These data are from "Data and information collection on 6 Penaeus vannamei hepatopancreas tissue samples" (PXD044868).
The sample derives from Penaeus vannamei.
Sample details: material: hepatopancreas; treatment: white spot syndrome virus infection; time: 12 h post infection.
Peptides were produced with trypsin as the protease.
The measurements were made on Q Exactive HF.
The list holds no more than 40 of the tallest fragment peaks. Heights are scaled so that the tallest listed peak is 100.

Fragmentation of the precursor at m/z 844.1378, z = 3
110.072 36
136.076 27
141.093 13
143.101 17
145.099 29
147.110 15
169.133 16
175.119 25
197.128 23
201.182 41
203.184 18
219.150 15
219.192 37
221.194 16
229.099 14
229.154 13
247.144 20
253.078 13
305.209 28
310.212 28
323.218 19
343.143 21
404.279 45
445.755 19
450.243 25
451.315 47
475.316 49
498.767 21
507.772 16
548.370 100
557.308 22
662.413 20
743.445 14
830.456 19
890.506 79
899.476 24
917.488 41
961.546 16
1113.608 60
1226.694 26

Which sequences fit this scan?
[+304.2054]-VAPEESPVLLTEAPMNPK[+304.2054]
Conf.: 99%

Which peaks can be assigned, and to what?
451.315: y1, 548.370: y2, 662.413: y3, 890.506: y5, 445.755: y5^2, 961.546: y6, 404.279: b1, 475.316: b2, 830.456: b5, 917.488: b6, 1113.608: b8, 1226.694: b9, 899.476: b6-18, 169.133: int PV-28, 197.128: int PV, 229.099: int PM, 310.212: int PVL, 343.143: int PMN

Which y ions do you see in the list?
y1, y2, y3, y5 and y6.

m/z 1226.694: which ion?
At m/z 1226.694: b9, corresponding to the first 9 residues (VAPEESPVL), charge 1+.